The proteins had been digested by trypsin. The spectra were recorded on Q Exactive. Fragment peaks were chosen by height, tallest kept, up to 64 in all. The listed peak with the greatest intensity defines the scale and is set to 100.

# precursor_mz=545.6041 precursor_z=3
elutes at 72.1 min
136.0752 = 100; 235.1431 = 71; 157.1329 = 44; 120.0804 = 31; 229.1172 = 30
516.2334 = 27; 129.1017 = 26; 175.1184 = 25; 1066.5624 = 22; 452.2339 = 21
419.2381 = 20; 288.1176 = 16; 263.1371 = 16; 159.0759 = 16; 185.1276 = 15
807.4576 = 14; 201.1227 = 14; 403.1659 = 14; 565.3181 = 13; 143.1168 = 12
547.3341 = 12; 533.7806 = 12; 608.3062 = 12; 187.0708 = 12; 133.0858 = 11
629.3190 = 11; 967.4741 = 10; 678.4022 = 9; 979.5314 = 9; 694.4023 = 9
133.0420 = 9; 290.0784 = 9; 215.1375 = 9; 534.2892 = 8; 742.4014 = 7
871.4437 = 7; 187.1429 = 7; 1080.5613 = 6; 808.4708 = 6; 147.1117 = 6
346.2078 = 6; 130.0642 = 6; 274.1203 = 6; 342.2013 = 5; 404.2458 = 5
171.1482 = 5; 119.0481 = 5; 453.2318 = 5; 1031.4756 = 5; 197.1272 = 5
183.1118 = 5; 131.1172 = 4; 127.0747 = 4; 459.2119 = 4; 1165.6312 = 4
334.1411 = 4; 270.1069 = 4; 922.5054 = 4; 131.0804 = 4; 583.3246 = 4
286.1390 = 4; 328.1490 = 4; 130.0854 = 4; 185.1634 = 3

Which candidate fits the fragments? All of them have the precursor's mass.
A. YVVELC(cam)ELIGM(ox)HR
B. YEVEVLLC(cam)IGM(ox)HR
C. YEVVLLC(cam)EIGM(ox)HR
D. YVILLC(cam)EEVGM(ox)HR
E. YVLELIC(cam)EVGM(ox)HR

A fits best. How many b and y ions match? 8 for A, 4 for B, 5 for C, 4 for D and 4 for E.

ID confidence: almost certain, 99%
Assigned peaks:
Imm-C(cam)	133.0420
Imm-Y	136.0752
y1	175.1184
a2	235.1431
b2	263.1371
internal VEL	342.2013
internal ELC(cam)	403.1659
y4-CH4SO	452.2339
y3	459.2119
y4	516.2334
y5-CH4SO	565.3181
y5	629.3190
y6-CH4SO	678.4022
y6	742.4014
y7	871.4437
y8-CH4SO	967.4741
y8	1031.4756
y9-CH4SO	1080.5613
Likely also present: ALTGEVSGDLFKPFR, 3+, precursor 546.29. Ions: b2 185.1276, y3 419.2381, y4 547.3341, y5 694.4023, y8 979.5314, y9 1066.5624, y10 1165.6312